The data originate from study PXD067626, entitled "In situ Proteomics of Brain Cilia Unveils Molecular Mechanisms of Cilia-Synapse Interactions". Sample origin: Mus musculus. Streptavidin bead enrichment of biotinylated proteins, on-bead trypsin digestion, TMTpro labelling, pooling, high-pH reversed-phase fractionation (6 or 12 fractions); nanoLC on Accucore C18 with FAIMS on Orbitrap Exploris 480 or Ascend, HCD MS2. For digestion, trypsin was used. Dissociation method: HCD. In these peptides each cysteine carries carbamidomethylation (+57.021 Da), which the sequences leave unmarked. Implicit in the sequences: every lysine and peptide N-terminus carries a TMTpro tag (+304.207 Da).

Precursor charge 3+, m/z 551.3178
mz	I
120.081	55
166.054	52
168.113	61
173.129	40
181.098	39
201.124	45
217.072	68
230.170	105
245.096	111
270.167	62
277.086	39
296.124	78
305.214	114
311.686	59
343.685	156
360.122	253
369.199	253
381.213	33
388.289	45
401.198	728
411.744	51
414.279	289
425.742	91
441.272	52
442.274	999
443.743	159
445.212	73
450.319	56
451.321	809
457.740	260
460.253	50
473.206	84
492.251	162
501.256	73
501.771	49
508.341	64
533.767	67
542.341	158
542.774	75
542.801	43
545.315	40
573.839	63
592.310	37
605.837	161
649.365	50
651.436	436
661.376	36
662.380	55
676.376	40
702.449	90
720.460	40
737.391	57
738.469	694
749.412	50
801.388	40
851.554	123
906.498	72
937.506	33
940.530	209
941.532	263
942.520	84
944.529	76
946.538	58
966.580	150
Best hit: HPM[+15.9949]DLSTVK, probability 0.95
PTMs: oxidation on M3
Mass error: +3.4 ppm
Explained intensity: 68%
Residues the ladder does not order: T7-V8
Fragment matches:
451.321,y1
651.436,y3
738.469,y4
851.554,y5
966.580,y6
605.837,y8(2+)
442.274,b1
270.167,b2(2+)
343.685,b3(2+)
801.388,b4
401.198,b4(2+)
457.740,b5(2+)
501.256,b6(2+)
720.460,y4-18
573.839,y8-64(2+)
737.391,b4-64
937.506,b6-64
492.251,b6-18(2+)
542.774,b7-18(2+)
592.310,b8-18(2+)
414.279,a1
545.315,parent-18(3+)
173.129,LS-28 internal
201.124,LS internal
245.096,PM[+15.9949] internal
360.122,PM[+15.9949]D internal
473.206,PM[+15.9949]DL internal
305.214,cleaved tag